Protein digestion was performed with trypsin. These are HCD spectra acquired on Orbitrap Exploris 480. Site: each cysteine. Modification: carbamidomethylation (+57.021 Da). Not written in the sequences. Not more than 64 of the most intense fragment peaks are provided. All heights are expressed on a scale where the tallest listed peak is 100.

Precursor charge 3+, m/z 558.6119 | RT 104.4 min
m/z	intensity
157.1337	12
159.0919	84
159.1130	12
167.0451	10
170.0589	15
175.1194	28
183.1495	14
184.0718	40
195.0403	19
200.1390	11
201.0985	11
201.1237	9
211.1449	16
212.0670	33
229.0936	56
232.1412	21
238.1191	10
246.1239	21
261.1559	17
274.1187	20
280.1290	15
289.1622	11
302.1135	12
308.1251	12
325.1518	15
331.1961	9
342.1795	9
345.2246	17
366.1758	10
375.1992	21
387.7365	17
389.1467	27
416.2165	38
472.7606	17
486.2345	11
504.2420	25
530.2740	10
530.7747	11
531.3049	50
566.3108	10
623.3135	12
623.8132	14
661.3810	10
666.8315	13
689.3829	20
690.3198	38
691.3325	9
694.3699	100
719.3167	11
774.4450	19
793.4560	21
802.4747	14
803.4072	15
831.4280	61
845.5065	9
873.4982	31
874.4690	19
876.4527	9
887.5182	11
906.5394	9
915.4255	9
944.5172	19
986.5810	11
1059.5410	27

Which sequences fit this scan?
NNLSWDIHYWIGR (99%)

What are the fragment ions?
175.1194 y1
232.1412 y2
345.2246 y3
531.3049 y4
694.3699 y5
831.4280 y6
416.2165 y6(2+)
944.5172 y7
472.7606 y7(2+)
1059.5410 y8
530.2740 y8(2+)
623.3135 y9(2+)
666.8315 y10(2+)
229.0936 b2
342.1795 b3
212.0670 b2-NH3
325.1518 b3-NH3
201.0985 a2
201.1237 int(LS)
246.1239 int(SW-CO)
274.1187 int(SW)
302.1135 int(WD)
366.1758 int(DIH)
389.1467 int(SWD)
159.0919 imm. W
530.7747 y8(2+) iso1
623.8132 y9(2+) iso1

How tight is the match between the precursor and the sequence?
Theory gives m/z 558.6110; the error is then +1.7 ppm.